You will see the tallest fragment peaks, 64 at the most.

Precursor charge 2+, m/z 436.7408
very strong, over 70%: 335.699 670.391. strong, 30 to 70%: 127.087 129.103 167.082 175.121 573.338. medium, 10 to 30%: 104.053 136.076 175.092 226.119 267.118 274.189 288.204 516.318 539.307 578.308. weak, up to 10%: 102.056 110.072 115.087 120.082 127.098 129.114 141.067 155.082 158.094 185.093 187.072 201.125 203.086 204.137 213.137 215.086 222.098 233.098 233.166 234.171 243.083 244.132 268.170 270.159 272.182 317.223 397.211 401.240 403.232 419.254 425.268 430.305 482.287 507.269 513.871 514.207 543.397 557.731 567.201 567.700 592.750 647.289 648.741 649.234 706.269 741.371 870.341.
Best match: AMPGIEVR
Confidence: 0.99
Other possibilities: none found
Mods: none; Chemical formula: C37H65N11O11S; Precursor mass error: +9.7 ppm; Share of listed intensity explained: 58%; Protein match: AMP-binding enzyme family protein (DVU_3065, Q726P1)
Ions assigned:
102.056: E immonium
104.053: M immonium
127.087: int(PG-CO)
129.114: R immonium
155.082: int(PG)
158.094: y1-NH3
175.092: a2
175.121: y1
203.086: b2
268.170: int(PGI)
274.189: y2
335.699: y6++
397.211: int(PGIE)
403.232: y3
516.318: y4
573.338: y5
670.391: y6

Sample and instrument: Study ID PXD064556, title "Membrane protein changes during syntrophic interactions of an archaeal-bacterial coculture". The study covers Nitratidesulfovibrio vulgaris str. Hildenborough and Methanococcus maripaludis S2. Recorded for this sample: material: whole cells; medium: CCMA medium, anaerobic, 37 °C; time: stationary phase. enzyme=trypsin. Spectra were recorded on Orbitrap Exploris 480 using HCD fragmentation.